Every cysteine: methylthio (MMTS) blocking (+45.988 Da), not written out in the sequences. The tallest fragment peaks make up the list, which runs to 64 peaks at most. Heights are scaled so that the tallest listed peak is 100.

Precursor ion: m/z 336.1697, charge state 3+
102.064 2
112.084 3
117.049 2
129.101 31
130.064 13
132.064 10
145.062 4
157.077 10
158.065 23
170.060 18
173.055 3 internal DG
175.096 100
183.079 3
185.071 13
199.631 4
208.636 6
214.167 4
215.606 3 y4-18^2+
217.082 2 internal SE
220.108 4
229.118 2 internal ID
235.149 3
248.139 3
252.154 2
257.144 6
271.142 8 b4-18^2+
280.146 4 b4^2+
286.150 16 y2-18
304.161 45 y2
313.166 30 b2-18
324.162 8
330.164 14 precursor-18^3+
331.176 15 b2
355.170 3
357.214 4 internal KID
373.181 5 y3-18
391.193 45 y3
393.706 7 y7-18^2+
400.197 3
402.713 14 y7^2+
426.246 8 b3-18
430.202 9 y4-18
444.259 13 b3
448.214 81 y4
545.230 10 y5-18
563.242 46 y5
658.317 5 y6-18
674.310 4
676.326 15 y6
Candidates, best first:
1. W(ox)KIDGSER (highly likely, 90%)
Elemental formula: C43H67N13O15
Precursor error: -0.7 ppm
Bonds covered: 6 of 7
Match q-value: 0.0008
Neutral mass: 1005.487 Da
Order taken from the database: E7-R8

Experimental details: Proteins were cut into peptides with trypsin. MS/MS acquired on LTQ Orbitrap Elite.